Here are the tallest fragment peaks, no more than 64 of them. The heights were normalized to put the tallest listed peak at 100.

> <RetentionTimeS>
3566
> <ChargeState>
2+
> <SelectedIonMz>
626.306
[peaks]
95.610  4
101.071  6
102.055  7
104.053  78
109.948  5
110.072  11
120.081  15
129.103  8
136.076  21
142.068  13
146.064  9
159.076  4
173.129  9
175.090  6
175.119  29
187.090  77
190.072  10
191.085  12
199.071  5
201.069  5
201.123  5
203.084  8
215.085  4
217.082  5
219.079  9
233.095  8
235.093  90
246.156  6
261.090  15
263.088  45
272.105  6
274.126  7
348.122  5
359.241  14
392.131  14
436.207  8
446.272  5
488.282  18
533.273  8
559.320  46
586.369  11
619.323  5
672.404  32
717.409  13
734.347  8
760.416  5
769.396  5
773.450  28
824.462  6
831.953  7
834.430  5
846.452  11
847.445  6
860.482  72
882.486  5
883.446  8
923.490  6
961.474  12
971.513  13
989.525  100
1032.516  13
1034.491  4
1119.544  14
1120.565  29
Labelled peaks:
  175.119 y1 +R
  246.156 y2 +A
  359.241 y3 +L
  488.282 y4 +E
  559.320 y5 +A
  672.404 y6 +L
  773.450 y7 +T
  860.482 y8 +S
  989.525 y9 +E
  1120.565 y10 +M
  263.088 b2 +MM
  392.131 b3 +E
  971.513 y9-H2O
  235.093 a2
  199.071 int(ES-H2O)
  217.082 int(ES)
  233.095 int(ME-CO)
  261.090 int(ME)
  348.122 int(MES)
  102.055 Imm-E
  104.053 Imm-M
Likeliest peptide: MMESTLAELAR (firm)
Modifications: none
Theoretical neutral mass: 1250.5999 Da
Share of listed intensity explained: 61%
Cleavages seen: 10 of 10
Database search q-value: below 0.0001
Source protein: Cobyrinic acid a,c-diamide synthase (Pden_5035, A1BC51)
Location: 281-291
Protein's organism: Paracoccus denitrificans
Precursor neutral mass: 1250.597 Da
Stretches of unproven order: none

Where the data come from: Material from Paracoccus denitrificans SD1 was analysed. Sample conditions: material: cells. Peptides were produced with trypsin as the protease. Peptides were fragmented with HCD and the spectra were recorded on Orbitrap Exploris 480.